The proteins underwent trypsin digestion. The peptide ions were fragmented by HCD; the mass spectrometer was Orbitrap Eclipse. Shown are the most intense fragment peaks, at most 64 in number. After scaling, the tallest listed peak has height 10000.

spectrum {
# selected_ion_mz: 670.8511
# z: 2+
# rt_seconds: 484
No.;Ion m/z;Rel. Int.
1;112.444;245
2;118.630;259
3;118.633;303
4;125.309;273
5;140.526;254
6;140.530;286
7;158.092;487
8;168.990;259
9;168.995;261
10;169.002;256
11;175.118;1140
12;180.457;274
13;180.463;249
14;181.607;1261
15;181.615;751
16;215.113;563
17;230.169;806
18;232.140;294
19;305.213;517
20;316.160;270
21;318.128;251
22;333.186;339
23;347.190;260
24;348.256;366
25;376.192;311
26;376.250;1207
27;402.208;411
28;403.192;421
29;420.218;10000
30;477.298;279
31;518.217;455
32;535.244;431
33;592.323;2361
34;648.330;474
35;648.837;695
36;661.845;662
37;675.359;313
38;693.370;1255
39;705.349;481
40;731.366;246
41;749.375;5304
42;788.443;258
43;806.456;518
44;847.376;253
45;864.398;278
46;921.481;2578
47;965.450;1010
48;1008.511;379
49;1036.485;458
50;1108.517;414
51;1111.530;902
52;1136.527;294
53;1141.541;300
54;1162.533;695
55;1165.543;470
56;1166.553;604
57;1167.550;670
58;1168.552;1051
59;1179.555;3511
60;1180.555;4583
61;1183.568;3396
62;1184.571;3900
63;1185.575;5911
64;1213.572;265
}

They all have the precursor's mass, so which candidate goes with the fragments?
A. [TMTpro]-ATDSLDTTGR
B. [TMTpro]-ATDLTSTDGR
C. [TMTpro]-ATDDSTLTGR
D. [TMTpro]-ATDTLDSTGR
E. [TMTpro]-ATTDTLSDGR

[TMTpro]-ATDTLDSTGR, listed as D.

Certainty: high, 99%
Peak labels: 175.118 y1, 232.140 y2, 333.186 y3, 420.218 y4, 535.244 y5, 648.330 y6, 749.375 y7, 864.398 y8, 965.450 y9, 376.250 b1, 477.298 b2, 592.323 b3, 693.370 b4, 806.456 b5, 921.481 b6, 1008.511 b7, 158.092 y1-NH3, 215.113 y2-NH3, 316.160 y3-NH3, 402.208 y4-H2O, 403.192 y4-NH3, 518.217 y5-NH3, 731.366 y7-H2O, 847.376 y8-NH3, 675.359 b4-H2O, 788.443 b5-H2O, 348.256 a1, 661.845 p-H2O^2, 318.128 internal-TDT, 305.213 cleaved tag